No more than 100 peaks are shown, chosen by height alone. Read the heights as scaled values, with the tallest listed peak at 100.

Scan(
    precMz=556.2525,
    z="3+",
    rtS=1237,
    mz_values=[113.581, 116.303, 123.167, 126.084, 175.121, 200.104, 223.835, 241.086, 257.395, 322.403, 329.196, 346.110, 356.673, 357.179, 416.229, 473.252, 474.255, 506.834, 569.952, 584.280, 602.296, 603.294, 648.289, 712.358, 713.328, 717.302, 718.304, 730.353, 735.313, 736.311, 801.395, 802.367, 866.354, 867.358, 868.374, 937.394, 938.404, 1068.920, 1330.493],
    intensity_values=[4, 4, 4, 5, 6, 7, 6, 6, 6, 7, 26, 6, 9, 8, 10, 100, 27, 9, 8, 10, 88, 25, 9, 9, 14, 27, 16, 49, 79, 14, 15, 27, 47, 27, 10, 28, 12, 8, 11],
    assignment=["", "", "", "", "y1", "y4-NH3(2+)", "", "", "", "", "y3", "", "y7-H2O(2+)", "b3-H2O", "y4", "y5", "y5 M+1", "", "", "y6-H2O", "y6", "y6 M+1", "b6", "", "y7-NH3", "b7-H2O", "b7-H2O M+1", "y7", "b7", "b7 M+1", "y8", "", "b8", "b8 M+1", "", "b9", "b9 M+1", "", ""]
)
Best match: RM[+15.9949]ASEGSMAQEGSPGR (prob. 0.99)
PTMs: oxidation on M2
Elemental formula: C63H107N23O26S2
Observed mass: 1665.736 Da

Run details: Source organism: Homo sapiens. Proteolysis: trypsin. Spectra were acquired by HCD fragmentation.